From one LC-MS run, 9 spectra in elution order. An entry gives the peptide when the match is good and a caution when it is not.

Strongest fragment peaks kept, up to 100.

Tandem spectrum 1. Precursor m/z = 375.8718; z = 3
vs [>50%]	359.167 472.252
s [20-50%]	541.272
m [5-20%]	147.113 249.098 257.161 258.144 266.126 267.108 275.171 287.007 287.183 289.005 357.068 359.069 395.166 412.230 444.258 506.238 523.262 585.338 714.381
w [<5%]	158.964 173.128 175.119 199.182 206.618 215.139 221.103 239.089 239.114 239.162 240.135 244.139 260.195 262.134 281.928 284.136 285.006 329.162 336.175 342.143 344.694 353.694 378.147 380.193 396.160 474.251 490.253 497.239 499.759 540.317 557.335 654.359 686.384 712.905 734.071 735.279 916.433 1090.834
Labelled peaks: y_1 147.113, y_3(2+) 206.618, int. EH-CO 239.114, b_2 244.139, int. EH-H2O 249.098, y_2-H2O 257.161, y_2-NH3 258.144, y_4-H2O(2+) 262.134, int. HQ 266.126, int. EH 267.108, y_2 275.171, b_3-NH3 342.143, b_3 359.167, int. IEH 380.193, int. EHQ 395.166, y_3 412.230, a_4 444.258, b_4 472.252, b_8(2+) 490.253, y_4-H2O 523.262, y_4 541.272, b_5 585.338, y_5 654.359, a_6 686.384, b_6 714.381
Possible peptides:
  RSDLIEHQK (99%)
Bond coverage: 7 of 8
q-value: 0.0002
From protein: Paternally-expressed gene 3 protein (Peg3, A0A8I5Y6D0)
Measured neutral mass: 1124.594 Da

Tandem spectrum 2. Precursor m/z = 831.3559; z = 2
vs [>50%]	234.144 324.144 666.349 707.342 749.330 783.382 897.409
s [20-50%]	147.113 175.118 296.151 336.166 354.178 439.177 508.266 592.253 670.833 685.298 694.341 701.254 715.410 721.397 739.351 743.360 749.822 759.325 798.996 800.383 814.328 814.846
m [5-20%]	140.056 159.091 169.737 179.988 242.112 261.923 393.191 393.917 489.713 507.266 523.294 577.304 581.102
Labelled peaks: none
Possible peptides: not identified
Measured neutral mass: 1660.697 Da

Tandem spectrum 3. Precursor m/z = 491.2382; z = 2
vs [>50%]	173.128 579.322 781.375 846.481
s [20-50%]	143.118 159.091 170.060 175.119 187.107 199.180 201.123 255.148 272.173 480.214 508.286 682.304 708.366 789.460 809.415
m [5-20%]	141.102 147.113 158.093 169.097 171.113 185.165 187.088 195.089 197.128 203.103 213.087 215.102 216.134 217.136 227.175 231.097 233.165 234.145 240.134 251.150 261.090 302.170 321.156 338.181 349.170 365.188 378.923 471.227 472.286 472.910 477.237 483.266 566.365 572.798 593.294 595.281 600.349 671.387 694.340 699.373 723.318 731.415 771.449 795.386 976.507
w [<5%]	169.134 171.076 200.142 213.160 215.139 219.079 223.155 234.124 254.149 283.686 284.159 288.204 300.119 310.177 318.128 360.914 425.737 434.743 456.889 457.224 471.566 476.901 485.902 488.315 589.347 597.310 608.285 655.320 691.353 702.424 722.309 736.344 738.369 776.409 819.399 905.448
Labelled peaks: y_1 147.113, imm(W) 159.091, y_2-H2O 216.134, y_2 234.145, a_2 272.173, y_3 365.188, y_5 595.281, y_6 682.304, y_7 795.386
Possible peptides:
  WLSTEMSK (90%)
Bond coverage: 6 of 7
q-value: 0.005
Measured neutral mass: 980.462 Da
Probably mixed in: GLTEAGLYR/2 at m/z 490.26, with b_2 171.113, y_1 175.119, y_2 338.181, y_4 508.286, y_5 579.322, y_6 708.366, y_7 809.415

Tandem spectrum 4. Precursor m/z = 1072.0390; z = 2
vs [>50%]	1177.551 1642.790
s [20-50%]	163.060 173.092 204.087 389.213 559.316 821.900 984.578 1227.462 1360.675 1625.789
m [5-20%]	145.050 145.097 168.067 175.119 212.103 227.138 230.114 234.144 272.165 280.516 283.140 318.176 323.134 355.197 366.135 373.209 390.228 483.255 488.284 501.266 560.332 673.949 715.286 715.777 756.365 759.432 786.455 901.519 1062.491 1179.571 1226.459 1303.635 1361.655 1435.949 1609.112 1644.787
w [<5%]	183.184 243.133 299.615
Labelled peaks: a_2 145.097, b_2 173.092, int. PN 212.103, int. TQ 230.114, b_3 272.165, int. PNA 283.140, y_3 318.176, b_4-H2O 355.197, b_4 373.209, y_4 389.213, b_5-H2O 483.255, y_5 488.284, b_5 501.266, y_6 559.316, y_8 786.455, y_17(2+) 821.900, y_13 1303.635, y_14 1360.675, y_17-NH3 1625.789, y_17 1642.790
Possible peptides:
  TAVTQPNAGADTTENLAVANGK (99%)
Bond coverage: 11 of 21
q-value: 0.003
From protein: Ubiquitin carboxyl-terminal hydrolase 10 (Usp10, Q3KR59)
Measured neutral mass: 2142.063 Da

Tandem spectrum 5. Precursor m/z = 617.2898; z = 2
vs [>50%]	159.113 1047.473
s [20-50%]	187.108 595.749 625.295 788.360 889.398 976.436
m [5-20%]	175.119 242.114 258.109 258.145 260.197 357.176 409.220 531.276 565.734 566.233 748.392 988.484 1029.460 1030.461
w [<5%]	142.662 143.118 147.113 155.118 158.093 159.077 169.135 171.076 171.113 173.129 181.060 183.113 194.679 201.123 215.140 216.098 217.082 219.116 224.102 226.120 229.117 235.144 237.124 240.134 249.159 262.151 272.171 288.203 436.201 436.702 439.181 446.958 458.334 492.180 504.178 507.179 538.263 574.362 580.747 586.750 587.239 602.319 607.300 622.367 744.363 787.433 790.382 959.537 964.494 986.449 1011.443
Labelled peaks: int. VA-CO 143.118, y_1-NH3 158.093, int. AS 159.077, a_2 159.113, int. VA 171.113, y_1 175.119, b_2 187.108, int. SE 217.082, b_3-H2O 240.134, b_3 258.145, y_2 262.151, y_3 409.220, y_7-H2O(2+) 436.201, y_7-H2O(2+) isotope 436.702, int. STYS 439.181, y_4 538.263, y_5 625.295, y_6 788.360, y_7 889.398, y_8 976.436, y_9-H2O 1029.460, y_9-H2O isotope 1030.461, y_9 1047.473
Possible peptides:
  SVASTYSEFSR (99%)
Bond coverage: 9 of 10
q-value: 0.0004
From protein: Protein regulator of cytokinesis 1 (Prc1, D3ZES9)
Measured neutral mass: 1232.565 Da

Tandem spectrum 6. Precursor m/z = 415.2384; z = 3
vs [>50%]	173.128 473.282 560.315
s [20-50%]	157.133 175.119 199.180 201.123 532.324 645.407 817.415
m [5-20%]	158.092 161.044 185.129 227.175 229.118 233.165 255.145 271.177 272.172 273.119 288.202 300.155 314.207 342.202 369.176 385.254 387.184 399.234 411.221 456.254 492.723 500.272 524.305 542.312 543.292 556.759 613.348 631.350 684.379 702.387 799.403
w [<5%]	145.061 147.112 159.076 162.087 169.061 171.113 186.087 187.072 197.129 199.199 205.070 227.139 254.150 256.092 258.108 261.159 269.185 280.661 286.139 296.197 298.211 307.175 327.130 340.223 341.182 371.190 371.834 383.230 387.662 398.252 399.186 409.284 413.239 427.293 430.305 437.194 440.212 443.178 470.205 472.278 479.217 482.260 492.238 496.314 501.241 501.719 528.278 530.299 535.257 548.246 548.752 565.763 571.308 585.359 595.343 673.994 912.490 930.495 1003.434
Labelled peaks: int. SG 145.061, y_1-NH3 158.092, int. AS 159.076, a_2 173.128, y_1 175.119, int. GQ 186.087, int. DA 187.072, int. LL-CO 199.180, b_2 201.123, int. LL 227.175, int. LD 229.118, int. DAA 258.108, y_2-NH3 271.177, int. SGQ 273.119, y_5(2+) 280.661, y_2 288.202, b_3-H2O 296.197, int. LDA 300.155, y_6-H2O(2+) 307.175, b_3 314.207, int. LLD 342.202, int. LDAA 371.190, y_3-H2O 398.252, y_3-NH3 399.234, b_4-H2O 409.284, int. LLDA 413.239, b_4 427.293, y_4-NH3 456.254, y_4 473.282, b_5-H2O 524.305, b_5 542.312, y_5-NH3 543.292, y_5 560.315, a_6 585.359, b_6-H2O 595.343, b_6 613.348, y_6 631.350, y_7-H2O 684.379, y_7 702.387, y_8-H2O 799.403, y_8 817.415, y_9-H2O 912.490, y_9 930.495
Possible peptides:
  SLLLDAASGQLR (99%)
Bond coverage: 9 of 11
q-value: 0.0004
From protein: Putative phospholipase B-like 2 (Plbd2, Q4QQW8)
Measured neutral mass: 1242.693 Da

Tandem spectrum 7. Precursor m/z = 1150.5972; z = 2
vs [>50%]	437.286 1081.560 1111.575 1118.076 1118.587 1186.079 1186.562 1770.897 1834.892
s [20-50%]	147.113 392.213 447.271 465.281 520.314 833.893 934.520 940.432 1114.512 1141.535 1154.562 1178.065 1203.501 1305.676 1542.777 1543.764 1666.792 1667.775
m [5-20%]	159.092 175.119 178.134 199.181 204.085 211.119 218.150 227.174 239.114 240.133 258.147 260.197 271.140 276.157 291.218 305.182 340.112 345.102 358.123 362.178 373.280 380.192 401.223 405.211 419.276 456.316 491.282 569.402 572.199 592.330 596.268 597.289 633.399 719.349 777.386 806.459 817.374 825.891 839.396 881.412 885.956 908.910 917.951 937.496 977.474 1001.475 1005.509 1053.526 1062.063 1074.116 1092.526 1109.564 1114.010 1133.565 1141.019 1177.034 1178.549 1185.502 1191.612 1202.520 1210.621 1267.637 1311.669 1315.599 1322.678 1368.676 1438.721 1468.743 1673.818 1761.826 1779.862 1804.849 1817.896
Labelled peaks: none
Possible peptides: no confident match
Measured neutral mass: 2299.180 Da

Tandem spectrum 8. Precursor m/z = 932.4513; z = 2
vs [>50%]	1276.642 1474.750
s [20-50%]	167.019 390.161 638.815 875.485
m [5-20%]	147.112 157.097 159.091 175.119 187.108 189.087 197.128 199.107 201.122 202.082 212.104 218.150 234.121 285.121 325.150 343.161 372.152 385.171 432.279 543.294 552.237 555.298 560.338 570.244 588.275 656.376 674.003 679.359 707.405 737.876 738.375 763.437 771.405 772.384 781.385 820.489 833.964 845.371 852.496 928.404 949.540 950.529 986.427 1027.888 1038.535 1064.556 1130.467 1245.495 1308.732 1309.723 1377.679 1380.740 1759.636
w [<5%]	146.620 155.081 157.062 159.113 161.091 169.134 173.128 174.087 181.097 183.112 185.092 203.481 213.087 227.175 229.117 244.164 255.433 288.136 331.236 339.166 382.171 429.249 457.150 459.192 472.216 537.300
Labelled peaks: y_1 147.112, int. SP-CO 157.097, a_2 161.091, int. SN-CO 174.087, int. PT-H2O 181.097, int. SP 185.092, b_2 189.087, int. PT 199.107, y_2-NH3 201.122, int. SN 202.082, int. PD 213.087, y_2 218.150, b_3-H2O 285.121, y_3 331.236, b_4-H2O 372.152, b_4 390.161, y_4 432.279, y_5 560.338, b_6-H2O 570.244, y_11(2+) 638.815, y_6 707.405, y_13(2+) 737.876, y_13(2+) isotope 738.375, y_14-H2O(2+) 772.384, y_14(2+) 781.385, y_7 820.489, y_8 949.540, y_9 1064.556, y_11 1276.642, y_12 1377.679, y_13 1474.750
Possible peptides:
  TSNSPTPDDELFQTLAK (99%)
Bond coverage: 14 of 16
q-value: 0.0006
From protein: Carboxypeptidase N catalytic chain (Cpn1, Q9EQV8)
Measured neutral mass: 1862.888 Da

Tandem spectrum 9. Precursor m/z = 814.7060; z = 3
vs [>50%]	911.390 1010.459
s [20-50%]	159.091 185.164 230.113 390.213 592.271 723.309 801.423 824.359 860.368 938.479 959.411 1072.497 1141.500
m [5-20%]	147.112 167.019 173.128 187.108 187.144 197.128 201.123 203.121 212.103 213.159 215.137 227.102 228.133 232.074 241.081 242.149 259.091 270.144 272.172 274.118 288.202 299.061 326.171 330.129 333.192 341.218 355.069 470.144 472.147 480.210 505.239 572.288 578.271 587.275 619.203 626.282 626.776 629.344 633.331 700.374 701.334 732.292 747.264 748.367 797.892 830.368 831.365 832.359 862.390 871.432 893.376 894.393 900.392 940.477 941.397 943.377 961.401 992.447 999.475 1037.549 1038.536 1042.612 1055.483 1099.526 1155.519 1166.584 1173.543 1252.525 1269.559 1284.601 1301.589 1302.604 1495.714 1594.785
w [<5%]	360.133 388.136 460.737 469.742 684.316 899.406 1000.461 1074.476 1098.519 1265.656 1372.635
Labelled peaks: y_1 147.112, imm(W) 159.091, a_2 185.164, int. VS 187.108, int. LT-CO 187.144, int. LT-H2O 197.128, int. TQ-H2O 212.103, b_2 213.159, int. LT 215.137, int. TQ 230.113, int. QC 232.074, int. EE-H2O 241.081, int. LQ 242.149, int. EE 259.091, y_2 333.192, b_3 341.218, int. QCQ 360.133, int. EEE 388.136, y_3 390.213, y_4 505.239, b_5 572.288, y_5 592.271, y_11-H2O(2+) 626.282, b_6 701.334, y_6 723.309, y_7 824.359, b_7 830.368, b_7 isotope 831.365, y_15-H2O(2+) 862.390, y_8-H2O 893.376, y_8 911.390, b_8-H2O 941.397, b_8 959.411, y_9-H2O 992.447, y_9 1010.459, b_9 1072.497, y_10 1141.500, b_10 1173.543, y_11-NH3 1252.525, y_11 1269.559
Possible peptides:
  VLQCQEEELTQMVSTMSDGWK (99%)
Bond coverage: 18 of 20
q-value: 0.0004
Measured neutral mass: 2441.096 Da

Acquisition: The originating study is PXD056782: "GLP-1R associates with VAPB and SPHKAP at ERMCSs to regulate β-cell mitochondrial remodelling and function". Sample from Rattus norvegicus. Recorded for this sample: material: beta cell line (insulinoma cells); extract: anti-FLAG co-immunoprecipitate, on-bead tryptic digest. Protease: trypsin. Tandem mass spectra were obtained on Q Exactive by means of HCD fragmentation.